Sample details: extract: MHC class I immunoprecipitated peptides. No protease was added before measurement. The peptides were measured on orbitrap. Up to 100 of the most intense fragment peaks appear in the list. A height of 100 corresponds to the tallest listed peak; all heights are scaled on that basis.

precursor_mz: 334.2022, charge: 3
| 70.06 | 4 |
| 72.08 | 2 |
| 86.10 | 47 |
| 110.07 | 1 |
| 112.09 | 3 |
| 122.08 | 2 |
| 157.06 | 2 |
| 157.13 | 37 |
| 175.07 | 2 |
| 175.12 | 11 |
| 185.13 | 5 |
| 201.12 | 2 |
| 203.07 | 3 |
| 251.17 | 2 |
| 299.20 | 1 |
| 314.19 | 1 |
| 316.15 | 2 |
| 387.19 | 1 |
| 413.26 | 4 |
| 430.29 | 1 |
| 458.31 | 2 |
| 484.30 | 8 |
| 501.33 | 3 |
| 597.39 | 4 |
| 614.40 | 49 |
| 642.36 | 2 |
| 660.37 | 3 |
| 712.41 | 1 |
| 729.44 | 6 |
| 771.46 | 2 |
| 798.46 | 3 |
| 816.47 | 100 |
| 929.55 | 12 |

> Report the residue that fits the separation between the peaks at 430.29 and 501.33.
They sit 71.04 apart, and that matches alanine (A) (residue mass 71.04).

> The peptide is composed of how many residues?
Peptide length = 9 residues.

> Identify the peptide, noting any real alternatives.
AISDLAVRR - 99%

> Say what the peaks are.
72.08  imm V
86.10  imm L/I
112.09  imm R-NH3
157.13  a2
175.07  int(SD-CO)
175.12  y1
185.13  b2
201.12  int(IS)
203.07  int(SD)
251.17  y4^2
299.20  y5-NH3^2
314.19  y2-NH3
387.19  b4
413.26  y3-NH3
430.29  y3
484.30  y4-NH3
501.33  y4
597.39  y5-NH3
614.40  y5
712.41  y6-NH3
729.44  y6
798.46  y7-H2O
816.47  y7
929.55  y8